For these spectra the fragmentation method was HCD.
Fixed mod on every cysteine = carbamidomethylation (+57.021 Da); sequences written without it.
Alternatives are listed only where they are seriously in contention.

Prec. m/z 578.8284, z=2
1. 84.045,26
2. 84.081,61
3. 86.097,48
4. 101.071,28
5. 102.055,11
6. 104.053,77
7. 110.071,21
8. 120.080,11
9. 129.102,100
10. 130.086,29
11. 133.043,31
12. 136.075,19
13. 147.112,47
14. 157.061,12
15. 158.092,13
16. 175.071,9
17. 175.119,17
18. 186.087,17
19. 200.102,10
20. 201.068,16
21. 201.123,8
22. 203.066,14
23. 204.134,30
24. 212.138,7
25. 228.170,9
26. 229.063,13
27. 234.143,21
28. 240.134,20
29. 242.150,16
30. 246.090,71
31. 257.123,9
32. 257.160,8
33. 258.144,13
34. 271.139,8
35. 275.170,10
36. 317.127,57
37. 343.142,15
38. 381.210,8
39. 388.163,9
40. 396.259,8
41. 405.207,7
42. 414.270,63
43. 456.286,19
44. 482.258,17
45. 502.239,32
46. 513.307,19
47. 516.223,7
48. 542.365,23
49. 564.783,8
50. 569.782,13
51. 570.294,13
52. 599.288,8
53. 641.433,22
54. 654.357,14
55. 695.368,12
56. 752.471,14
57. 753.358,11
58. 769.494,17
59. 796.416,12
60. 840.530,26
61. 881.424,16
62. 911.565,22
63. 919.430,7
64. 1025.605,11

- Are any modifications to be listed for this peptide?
  No modifications to list.

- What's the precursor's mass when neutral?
  The m/z less the proton mass (1.00728), all multiplied by 2, is 1155.642 Da.

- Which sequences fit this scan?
  * MNAAQVKPLGK: confident

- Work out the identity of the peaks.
    84.045 immonium Q-17
  84.081 immonium K-17
  86.097 immonium L/I
  101.071 immonium Q
  104.053 immonium M
  129.102 y1-18
  130.086 y1-17
  147.112 y1
  158.092 int NA-28
  186.087 int NA
  200.102 int AQ
  204.134 y2
  228.170 int VK
  229.063 b2-17
  246.090 b2
  257.123 int NAA
  271.139 int AAQ
  317.127 b3
  388.163 b4
  396.259 y4-18
  414.270 y4
  456.286 y9^2
  513.307 y10^2
  516.223 b5
  542.365 y5
  641.433 y6
  752.471 y7-17
  769.494 y7
  840.530 y8
  911.565 y9
  1025.605 y10

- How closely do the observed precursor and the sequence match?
  Calculated m/z: 578.8290; error: -1.0 ppm.

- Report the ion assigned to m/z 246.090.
  m/z 246.090 = b2; the first 2 residues (MN), charge 1+.

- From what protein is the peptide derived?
  Treacle protein (TCOF1, Q13428), residues 492 to 502.

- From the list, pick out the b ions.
  b2, b3, b4 and b5.